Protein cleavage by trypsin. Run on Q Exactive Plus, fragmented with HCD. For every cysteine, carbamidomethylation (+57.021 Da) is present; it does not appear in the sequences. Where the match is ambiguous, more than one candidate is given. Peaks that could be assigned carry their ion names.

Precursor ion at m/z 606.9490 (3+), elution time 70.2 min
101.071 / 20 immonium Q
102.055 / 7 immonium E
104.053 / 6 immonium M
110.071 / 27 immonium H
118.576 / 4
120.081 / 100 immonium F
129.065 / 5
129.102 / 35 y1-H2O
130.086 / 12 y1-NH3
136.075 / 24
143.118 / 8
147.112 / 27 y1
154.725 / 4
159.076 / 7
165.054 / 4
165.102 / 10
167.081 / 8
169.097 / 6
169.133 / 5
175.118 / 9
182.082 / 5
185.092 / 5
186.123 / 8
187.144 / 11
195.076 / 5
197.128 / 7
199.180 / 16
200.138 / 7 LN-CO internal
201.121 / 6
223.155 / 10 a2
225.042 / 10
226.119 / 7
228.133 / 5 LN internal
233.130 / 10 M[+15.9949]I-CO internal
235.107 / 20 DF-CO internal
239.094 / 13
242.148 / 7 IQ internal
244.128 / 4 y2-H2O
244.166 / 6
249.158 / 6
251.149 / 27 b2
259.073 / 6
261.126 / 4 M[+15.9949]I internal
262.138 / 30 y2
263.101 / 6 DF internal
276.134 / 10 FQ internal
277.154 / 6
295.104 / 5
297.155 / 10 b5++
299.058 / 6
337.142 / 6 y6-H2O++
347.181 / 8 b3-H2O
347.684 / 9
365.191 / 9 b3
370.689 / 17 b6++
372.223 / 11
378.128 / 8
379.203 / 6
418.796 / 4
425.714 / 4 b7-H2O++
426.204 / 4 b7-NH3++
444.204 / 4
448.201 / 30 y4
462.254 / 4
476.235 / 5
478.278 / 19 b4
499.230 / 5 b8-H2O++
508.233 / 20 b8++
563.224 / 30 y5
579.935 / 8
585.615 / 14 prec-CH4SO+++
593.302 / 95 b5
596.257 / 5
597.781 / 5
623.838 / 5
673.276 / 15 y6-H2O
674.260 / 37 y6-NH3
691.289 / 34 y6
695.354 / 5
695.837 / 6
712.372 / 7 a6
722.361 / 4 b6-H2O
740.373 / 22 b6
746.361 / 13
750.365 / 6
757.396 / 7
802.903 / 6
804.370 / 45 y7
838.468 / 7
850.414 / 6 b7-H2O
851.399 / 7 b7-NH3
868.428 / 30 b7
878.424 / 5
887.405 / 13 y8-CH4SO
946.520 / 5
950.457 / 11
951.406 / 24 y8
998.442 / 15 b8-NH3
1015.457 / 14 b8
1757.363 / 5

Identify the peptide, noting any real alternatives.
HLNLDFQM[+15.9949]IQDGEDK - confident, 99%

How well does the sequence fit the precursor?
The m/z calculates to 606.9491, so the error is -0.1 ppm.